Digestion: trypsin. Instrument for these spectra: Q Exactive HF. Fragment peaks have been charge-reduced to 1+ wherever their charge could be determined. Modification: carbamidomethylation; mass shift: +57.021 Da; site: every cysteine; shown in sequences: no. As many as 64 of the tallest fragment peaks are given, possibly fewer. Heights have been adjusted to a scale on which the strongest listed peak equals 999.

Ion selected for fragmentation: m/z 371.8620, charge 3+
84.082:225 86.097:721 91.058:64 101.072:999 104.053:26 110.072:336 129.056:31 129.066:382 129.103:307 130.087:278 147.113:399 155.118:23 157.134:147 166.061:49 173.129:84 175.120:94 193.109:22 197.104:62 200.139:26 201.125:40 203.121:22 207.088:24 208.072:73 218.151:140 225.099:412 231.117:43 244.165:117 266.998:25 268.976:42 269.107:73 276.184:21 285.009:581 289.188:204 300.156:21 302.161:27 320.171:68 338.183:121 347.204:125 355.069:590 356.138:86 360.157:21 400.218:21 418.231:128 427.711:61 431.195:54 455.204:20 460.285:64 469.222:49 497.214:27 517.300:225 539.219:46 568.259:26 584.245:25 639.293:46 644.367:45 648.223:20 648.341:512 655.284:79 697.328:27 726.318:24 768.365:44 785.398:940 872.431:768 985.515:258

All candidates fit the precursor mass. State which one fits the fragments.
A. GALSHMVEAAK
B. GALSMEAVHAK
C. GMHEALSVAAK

Final answer: A, GALSHMVEAAK. Matched fragment ions of the b and y series: 10 for A, 6 for B and 5 for C.

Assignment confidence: 0.99
Labelled peaks: 147.113 y1, 218.151 y2, 289.188 y3, 418.231 y4, 517.300 y5, 648.341 y6, 785.398 y7, 872.431 y8, 985.515 y9, 129.066 b2, 129.103 y1-H2O, 130.087 y1-NH3, 200.139 y2-H2O, 201.125 y2-NH3, 400.218 y4-H2O, 427.711 y8-H2O++, 101.072 a2, 197.104 internal SH-CO, 203.121 internal MV-CO, 207.088 internal SH-H2O, 225.099 internal SH, 231.117 internal MV, 269.107 internal HM, 300.156 internal VEA, 320.171 internal LSH-H2O, 338.183 internal LSH, 356.138 internal SHM, 360.157 internal MVE, 431.195 internal MVEA, 469.222 internal LSHM, 84.082 Imm-K-NH3, 86.097 Imm-L/I, 104.053 Imm-M, 110.072 Imm-H